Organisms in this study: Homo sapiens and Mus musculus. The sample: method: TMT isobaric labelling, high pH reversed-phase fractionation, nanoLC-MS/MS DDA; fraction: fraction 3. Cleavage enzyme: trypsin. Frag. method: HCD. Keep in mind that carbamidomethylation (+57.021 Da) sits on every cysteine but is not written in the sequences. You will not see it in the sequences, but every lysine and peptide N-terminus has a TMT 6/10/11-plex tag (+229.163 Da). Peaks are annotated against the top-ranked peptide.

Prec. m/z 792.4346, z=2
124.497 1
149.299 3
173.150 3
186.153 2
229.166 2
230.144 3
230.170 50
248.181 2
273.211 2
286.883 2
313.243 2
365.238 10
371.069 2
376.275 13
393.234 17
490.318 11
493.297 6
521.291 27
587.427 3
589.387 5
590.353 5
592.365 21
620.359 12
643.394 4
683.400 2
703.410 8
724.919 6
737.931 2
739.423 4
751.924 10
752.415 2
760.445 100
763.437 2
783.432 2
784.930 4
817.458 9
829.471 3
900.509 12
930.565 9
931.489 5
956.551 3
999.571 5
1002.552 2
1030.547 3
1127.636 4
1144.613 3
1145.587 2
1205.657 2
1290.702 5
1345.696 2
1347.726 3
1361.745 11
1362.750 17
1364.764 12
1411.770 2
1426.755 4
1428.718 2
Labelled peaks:
230.170 → tag ion
365.238 → a1
376.275 → y1
393.234 → b1
490.318 → y2
493.297 → a2
521.291 → b2
589.387 → y3
592.365 → a3
620.359 → b3
783.432 → prec-H2O^2
900.509 → y6-CH4SO
999.571 → y7-CH4SO
1030.547 → b7-CH4SO
1127.636 → y8-CH4SO
Interpretation: YQVM(+15.99)NNVNK, 99%
Molecular formula: C63[13C]8H116N16[15N]2O20S
Calculated mass: 1582.8543 Da
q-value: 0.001
Protein: Anoctamin-6 (Ano6, Q6P9J9)
Position in protein: 222-230
Measured neutral mass: 1582.855 Da